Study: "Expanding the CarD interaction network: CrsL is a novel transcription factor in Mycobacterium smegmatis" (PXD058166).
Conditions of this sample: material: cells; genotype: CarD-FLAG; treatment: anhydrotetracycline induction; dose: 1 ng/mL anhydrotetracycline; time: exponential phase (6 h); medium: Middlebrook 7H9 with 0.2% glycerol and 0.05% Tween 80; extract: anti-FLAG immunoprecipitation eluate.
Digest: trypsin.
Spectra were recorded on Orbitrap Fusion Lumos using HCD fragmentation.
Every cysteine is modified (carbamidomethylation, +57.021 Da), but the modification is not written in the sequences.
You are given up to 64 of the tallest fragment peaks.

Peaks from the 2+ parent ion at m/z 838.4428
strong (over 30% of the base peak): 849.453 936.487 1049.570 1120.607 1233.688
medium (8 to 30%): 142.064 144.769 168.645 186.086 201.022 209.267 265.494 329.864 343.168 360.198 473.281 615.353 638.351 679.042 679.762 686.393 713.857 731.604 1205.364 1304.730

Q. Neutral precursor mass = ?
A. The value is 1674.871 Da, the product of (m/z − 1.00728) and 2.

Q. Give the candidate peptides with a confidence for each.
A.
1. GEGQALALSYAAAIGGAR	99%

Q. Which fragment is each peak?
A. 186.086 internal GQ | 343.168 y4-NH3 | 360.198 y4 | 473.281 y5 | 615.353 y7 | 686.393 y8 | 849.453 y9 | 936.487 y10 | 1049.570 y11 | 1120.607 y12 | 1233.688 y13 | 1304.730 y14